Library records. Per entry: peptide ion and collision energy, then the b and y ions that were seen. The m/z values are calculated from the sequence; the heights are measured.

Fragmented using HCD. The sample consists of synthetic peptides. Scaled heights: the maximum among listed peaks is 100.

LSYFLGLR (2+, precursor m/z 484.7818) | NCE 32
• 175.119 14 y1
• 201.123 22 b2
• 288.203 2 y2
• 345.224 37 y3
• 364.187 3 b3
• 384.724 2 y6 2+
• 458.309 64 y4
• 511.255 2 b4
• 605.377 87 y5
• 768.440 100 y6
• 855.472 94 y7

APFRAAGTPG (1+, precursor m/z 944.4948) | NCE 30
• 169.097 11 b2
• 173.092 17 y2
• 472.267 100 b4
• 543.304 22 b5
• 614.341 14 b6
• 629.337 21 y7
• 671.362 23 b7
• 772.410 46 b8
• 776.405 32 y8

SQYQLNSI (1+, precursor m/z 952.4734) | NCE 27
• 216.098 100 b2
• 219.134 4 y2
• 333.177 9 y3
• 379.161 52 b3
• 446.261 11 y4
• 507.220 83 b4
• 574.320 18 y5
• 620.304 70 b5
• 734.347 17 b6
• 737.383 15 y6
• 821.379 23 b7

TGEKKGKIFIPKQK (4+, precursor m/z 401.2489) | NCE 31
• 147.113 8 y1
• 159.076 16 b2
• 250.663 37 y4 2+
• 275.171 21 y2
• 288.119 4 b3
• 330.531 3 b9 3+
• 353.562 8 y9 3+
• 365.216 4 b7 2+
• 368.225 2 b10 3+
• 403.266 13 y3
• 421.758 7 b8 2+
• 438.959 7 y11 3+
• 481.973 3 y12 3+
• 485.961 2 b13 3+
• 495.293 41 b9 2+
• 500.319 100 y4
• 500.980 39 y13 3+
• 529.840 6 y9 2+
• 544.309 2 b5
• 551.835 13 b10 2+
• 593.887 5 y10 2+
• 613.403 7 y5
• 657.935 2 y11 2+
• 729.425 2 b7
• 760.472 6 y6
• 842.509 2 b8
• 1102.662 2 b10

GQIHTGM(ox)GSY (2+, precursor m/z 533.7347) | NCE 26
• 182.081 100 y1
• 186.087 28 b2
• 269.113 29 y2
• 299.171 4 b3
• 326.135 10 y3
• 371.171 10 b7 2+
• 399.682 8 b8 2+
• 436.230 13 b4
• 443.198 42 b9 2+
• 473.170 2 y4
• 530.192 2 y5
• 537.278 8 b5
• 594.299 6 b6
• 631.239 8 y6
• 741.335 36 b7
• 768.298 13 y7
• 798.356 39 b8
• 881.382 26 y8
• 885.388 78 b9

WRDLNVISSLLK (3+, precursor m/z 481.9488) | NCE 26
• 147.113 4 y1
• 260.197 7 y2
• 274.176 1 y5 2+
• 330.718 5 y6 2+
• 343.174 9 b5 2+
• 380.252 1 y7 2+
• 392.709 7 b6 2+
• 458.215 3 b3
• 460.313 8 y4
• 547.345 100 y5
• 571.299 8 b4
• 629.380 2 y11 2+
• 660.429 53 y6
• 685.342 54 b5
• 759.497 8 y7
• 784.410 49 b6

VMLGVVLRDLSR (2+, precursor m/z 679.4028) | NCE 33
• 175.119 41 y1
• 231.116 45 b2
• 262.151 6 y2
• 344.200 6 b3
• 375.235 100 y3
• 401.222 19 b4
• 479.296 2 y8 2+
• 490.262 10 y4
• 500.290 10 b5
• 507.806 7 y9 2+
• 564.348 17 y10 2+
• 599.359 4 b6
• 629.869 13 y11 2+
• 759.447 2 y6
• 858.516 5 y7
• 868.544 5 b8
• 957.584 2 y8
• 983.571 86 b9
• 1014.605 6 y9
• 1096.655 5 b10
• 1127.690 5 y10
• 1183.687 22 b11

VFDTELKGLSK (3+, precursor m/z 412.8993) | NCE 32
• 147.113 69 y1
• 234.145 58 y2
• 247.144 14 b2
• 266.676 2 y5 2+
• 323.218 8 y6 2+
• 347.229 7 y3
• 362.171 2 b3
• 387.740 9 y7 2+
• 404.250 100 y4
• 438.263 52 y8 2+
• 495.777 51 y9 2+
• 532.345 72 y5
• 569.311 33 y10 2+
• 645.429 83 y6
• 774.472 54 y7
• 875.520 47 y8
• 990.547 32 y9

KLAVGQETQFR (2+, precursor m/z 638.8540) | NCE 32
• 175.119 14 y1
• 242.186 12 b2
• 313.223 13 b3
• 322.187 5 y2
• 412.292 14 b4
• 433.212 1 y7 2+
• 450.246 3 y3
• 469.313 3 b5
• 482.746 2 y8 2+
• 518.265 2 y9 2+
• 551.294 16 y4
• 574.807 3 y10 2+
• 597.372 2 b6
• 680.336 14 y5
• 726.414 3 b7
• 808.395 10 y6
• 865.416 99 y7
• 955.521 2 b9
• 964.485 48 y8
• 1035.522 100 y9
• 1148.606 38 y10

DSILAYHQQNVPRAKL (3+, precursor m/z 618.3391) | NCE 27
• 132.102 4 y1
• 203.066 13 b2
• 260.197 1 y2
• 292.698 1 y5 2+
• 316.150 20 b3
• 429.234 7 b4
• 500.271 2 b5
• 527.312 2 y9 2+
• 584.388 27 y5
• 585.781 1 b10 2+
• 595.841 25 y10 2+
• 677.373 31 y11 2+
• 683.456 2 y6
• 712.891 71 y12 2+
• 769.434 100 y13 2+
• 797.499 5 y7
• 825.976 18 y14 2+
• 861.458 4 b15 2+
• 925.558 5 y8
• 1053.616 5 y9

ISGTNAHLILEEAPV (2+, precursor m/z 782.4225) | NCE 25
• 215.139 100 y2
• 286.176 9 y3
• 575.317 3 b11 2+
• 639.838 7 b12 2+
• 675.357 5 b13 2+
• 681.331 2 b7
• 723.883 2 b14 2+
• 794.416 5 b8
• 907.500 8 b9
• 1020.572 6 y9
• 1149.626 6 b11
• 1278.669 10 b12
• 1349.706 44 b13

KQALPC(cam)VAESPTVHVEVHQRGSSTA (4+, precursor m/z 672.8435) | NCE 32
• 110.071 11 immonium H
• 191.103 4 y2
• 257.161 5 b2
• 349.686 19 b6 2+
• 399.221 15 b7 2+
• 434.739 8 b8 2+
• 441.282 61 b4
• 471.741 4 y9 2+
• 499.260 5 b9 2+
• 535.609 25 y15 3+
• 538.335 16 b5
• 564.620 11 y16 3+
• 578.289 5 y6
• 631.313 5 y18 3+
• 654.326 39 y12 2+
• 664.336 11 y19 3+
• 698.365 64 b6
• 703.860 15 y13 2+
• 704.362 9 b19 3+
• 706.348 11 y7
• 750.031 11 y21 3+
• 754.384 16 y14 2+
• 797.434 31 b7
• 802.911 100 y15 2+
• 804.413 9 b22 3+
• 843.407 20 y8
• 846.427 65 y16 2+
• 868.471 9 b8
• 910.948 53 y17 2+
• 942.475 7 y9
• 946.466 73 y18 2+
• 996.001 15 y19 2+
• 997.514 11 b9
• 1071.518 19 y10
• 1170.586 16 y11
• 1307.645 16 y12